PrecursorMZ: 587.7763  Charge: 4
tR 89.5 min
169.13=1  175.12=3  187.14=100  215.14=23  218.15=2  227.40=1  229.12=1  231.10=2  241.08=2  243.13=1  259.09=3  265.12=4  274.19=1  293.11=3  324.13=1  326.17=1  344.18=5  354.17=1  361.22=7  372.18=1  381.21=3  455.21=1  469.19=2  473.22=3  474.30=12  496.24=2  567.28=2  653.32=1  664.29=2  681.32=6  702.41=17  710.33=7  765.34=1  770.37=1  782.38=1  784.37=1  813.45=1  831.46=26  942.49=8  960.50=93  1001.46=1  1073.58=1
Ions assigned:
| m/z | ion |
|---|---|
| 218.15 | y(2) +AK |
| 381.21 | y(3) +Y |
| 496.24 | y(4) +D |
| 567.28 | y(5) +A |
| 681.32 | y(6) +N |
| 782.38 | y(7) +T |
| 293.11 | b(2) +YE |
| 1001.46 | b(8) |
| 710.33 | b(12)^2 |
| 664.29 | y(6)-NH3 |
| 765.34 | y(7)-NH3 |
| 265.12 | a(2) |
First choice: YEDTNKHLFGVDFTNADYAK (confidence 90%)
Mods: none
Molecular formula: C106H150N26O35
Monoisotopic mass: 2347.0757 Da
Mass error: +0.2 ppm
Explained intensity: 10%
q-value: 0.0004
From protein: Pyruvate oxidase (spxB, Q54970)
Residues: 478-497
Organism: Streptococcus pneumoniae
Neutral mass: 2347.076 Da
Residues the ladder does not order: Y1-E2, D3-L8, F9-D12, A19-K20

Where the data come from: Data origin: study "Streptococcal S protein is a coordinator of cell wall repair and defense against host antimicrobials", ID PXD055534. The biological material was derived from Streptococcus pneumoniae D39. Protein digestion was performed with trypsin. Data were collected on Orbitrap Exploris 480.